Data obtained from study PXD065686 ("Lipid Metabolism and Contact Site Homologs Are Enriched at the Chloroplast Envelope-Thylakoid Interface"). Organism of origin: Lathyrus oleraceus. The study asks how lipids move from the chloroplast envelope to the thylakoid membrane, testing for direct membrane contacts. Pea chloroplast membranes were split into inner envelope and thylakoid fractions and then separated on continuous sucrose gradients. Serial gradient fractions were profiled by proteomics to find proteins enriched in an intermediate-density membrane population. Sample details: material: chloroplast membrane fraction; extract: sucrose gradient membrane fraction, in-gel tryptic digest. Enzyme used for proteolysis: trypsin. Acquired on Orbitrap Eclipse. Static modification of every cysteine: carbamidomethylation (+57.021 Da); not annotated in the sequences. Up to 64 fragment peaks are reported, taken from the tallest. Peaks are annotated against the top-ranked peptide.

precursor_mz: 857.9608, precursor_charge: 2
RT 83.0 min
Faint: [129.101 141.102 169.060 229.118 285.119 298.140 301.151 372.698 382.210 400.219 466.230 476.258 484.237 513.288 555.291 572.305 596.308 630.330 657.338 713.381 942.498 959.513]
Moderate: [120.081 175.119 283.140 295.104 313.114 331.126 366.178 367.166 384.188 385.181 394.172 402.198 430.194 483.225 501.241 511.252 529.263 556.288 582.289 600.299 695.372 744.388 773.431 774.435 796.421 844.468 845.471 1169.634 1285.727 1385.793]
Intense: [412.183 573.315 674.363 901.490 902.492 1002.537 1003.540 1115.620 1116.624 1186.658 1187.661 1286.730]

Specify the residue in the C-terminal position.
Residue: arginine (R).

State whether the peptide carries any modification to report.
No modification to report.

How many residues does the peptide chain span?
Number of residues: 18.

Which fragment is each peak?
175.119 → y1
476.258 → y4
573.315 → y5
674.363 → y6
773.431 → y7
844.468 → y8
901.490 → y9
1002.537 → y10
1115.620 → y11
1186.658 → y12
1285.727 → y13
331.126 → b4
430.194 → b5
529.263 → b6
600.299 → b7
713.381 → b8
942.498 → b11
556.288 → y5-NH3
657.338 → y6-NH3
1169.634 → y12-NH3
169.060 → b2-H2O
313.114 → b4-H2O
412.183 → b5-H2O
511.252 → b6-H2O
582.289 → b7-H2O
695.372 → b8-H2O
796.421 → b9-H2O
402.198 → a5
572.305 → a7
301.151 → internal GGSV
120.081 → immonium F
774.435 → y7 iso1
845.471 → y8 iso1
902.492 → y9 iso1

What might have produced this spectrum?
EGGSVVALTGAVTPPGFR - 0.99

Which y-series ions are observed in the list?
y1, y4, y5, y6, y7, y8, y9, y10, y11, y12 and y13.

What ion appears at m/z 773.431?
m/z 773.431 is due to y7, that is, the last 7 residues (VTPPGFR), charge 1+.